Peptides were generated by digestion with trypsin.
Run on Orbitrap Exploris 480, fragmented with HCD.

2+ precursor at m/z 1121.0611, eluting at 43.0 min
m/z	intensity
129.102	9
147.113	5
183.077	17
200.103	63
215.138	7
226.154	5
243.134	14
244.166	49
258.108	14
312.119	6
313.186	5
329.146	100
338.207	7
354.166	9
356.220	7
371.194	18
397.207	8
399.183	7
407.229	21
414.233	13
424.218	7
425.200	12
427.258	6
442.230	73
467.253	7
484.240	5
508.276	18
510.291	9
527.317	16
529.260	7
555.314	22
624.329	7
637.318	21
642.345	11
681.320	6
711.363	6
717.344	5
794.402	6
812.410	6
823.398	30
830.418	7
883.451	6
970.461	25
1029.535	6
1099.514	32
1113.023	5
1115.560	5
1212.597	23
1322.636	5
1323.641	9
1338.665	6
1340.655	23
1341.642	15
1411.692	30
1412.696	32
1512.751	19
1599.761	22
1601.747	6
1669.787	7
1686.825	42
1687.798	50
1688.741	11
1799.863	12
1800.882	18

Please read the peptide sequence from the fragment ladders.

The precursor, m/z 1121.0611 with charge state 2+, has neutral mass 2240.108 Da.

y series, read from the C-terminus, starting from water plus a proton (19.018):
y1 147.113: +128.095 = K
y2 244.166: +97.053 = P
y3 407.229: +163.063 = Y
y4 508.276: +101.047 = T
y5 637.318: +129.042 = E
y6 823.398: +186.080 = W
y7 970.461: +147.063 = F
y8 1099.514: +129.053 = E
y9 1212.597: +113.083 = L/I
y10 1340.655: +128.058 = Q
y11 1411.692: +71.037 = A
y12 1512.751: +101.059 = T
y14 1686.825: +174.074 = maybe S + S
Delta mass, final y ion to intact peptide (MH+): 554.29 = an open gap

b series from the N-terminal end, starting value H+ (1.007):
b2 200.103: +199.096 = tentatively A + Q, order unknown
b3 329.146: +129.043 = E
b4 442.230: +113.084 = L/I
b5 555.314: +113.084 = L/I
b6 642.345: +87.031 = S
b8 830.418: +188.073 = tentatively G + M, or S + T, order unknown

Given the precursor mass, the b ion at 642.345 and the y ion at 1512.751 break bonds that are 87.03 apart: S

What the steps support is {199.096}ELLSSTAQLEFWETYPK; they leave the rest open. Any L could be I.

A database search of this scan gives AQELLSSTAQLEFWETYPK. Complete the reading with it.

The gap of 199.096 is AQ, calculated 199.096.
The peptide's calculated mass is 2240.100 Da.

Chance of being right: 99%
Peak assignments:
147.113 y1
244.166 y2
407.229 y3
508.276 y4
637.318 y5
823.398 y6
970.461 y7
1099.514 y8
1212.597 y9
1340.655 y10
1411.692 y11
1512.751 y12
1599.761 y13
1686.825 y14
1799.863 y15
200.103 b2
329.146 b3
442.230 b4
555.314 b5
642.345 b6
830.418 b8
1029.535 b10
129.102 y1-H2O
226.154 y2-H2O
1322.636 y10-H2O
1323.641 y10-NH3
1669.787 y14-NH3
183.077 b2-NH3
312.119 b3-NH3
424.218 b4-H2O
425.200 b4-NH3
624.329 b6-H2O
711.363 b7-H2O
812.410 b8-H2O
883.451 b9-H2O
414.233 a4
527.317 a5
215.138 int(EL-CO)
243.134 int(EL)
258.108 int(QE)
313.186 int(AQL)
338.207 int(ELL-H2O)
356.220 int(ELL)
371.194 int(QEL)
1412.696 y11 isotope